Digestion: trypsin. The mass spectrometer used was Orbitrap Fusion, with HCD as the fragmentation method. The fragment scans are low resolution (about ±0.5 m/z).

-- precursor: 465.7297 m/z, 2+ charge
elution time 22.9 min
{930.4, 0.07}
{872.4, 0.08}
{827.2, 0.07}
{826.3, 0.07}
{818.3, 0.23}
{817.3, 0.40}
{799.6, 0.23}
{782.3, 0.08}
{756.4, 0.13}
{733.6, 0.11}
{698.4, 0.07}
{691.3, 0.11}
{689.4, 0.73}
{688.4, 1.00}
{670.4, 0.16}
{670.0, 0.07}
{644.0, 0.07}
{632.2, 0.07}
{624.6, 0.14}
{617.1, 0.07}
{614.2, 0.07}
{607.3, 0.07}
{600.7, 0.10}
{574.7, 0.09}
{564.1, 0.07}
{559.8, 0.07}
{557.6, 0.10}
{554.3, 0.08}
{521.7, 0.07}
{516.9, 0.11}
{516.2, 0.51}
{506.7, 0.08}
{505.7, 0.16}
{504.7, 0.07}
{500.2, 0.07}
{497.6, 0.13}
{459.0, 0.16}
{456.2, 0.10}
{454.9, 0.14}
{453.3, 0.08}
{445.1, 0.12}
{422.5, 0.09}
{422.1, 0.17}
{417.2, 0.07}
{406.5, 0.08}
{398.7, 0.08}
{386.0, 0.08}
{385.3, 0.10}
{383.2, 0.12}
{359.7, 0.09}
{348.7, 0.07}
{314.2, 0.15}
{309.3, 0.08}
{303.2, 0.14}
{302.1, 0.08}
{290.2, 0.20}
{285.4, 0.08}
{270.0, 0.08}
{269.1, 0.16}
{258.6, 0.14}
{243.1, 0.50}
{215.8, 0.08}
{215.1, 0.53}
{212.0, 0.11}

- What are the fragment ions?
  290.2 (y2+ +DR), 516.2 (y4+ +PE), 309.3 (y5++ +T), 688.4 (y6+ +A), 817.3 (y7+ +E), 243.1 (b2+ +IE), 314.2 (b3+ +A), 756.4 (b7+), 670.4 (y6-H2O+), 215.1 (a2+), 818.3 (y7+ isotope)

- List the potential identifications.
  IEATPEDR (99%)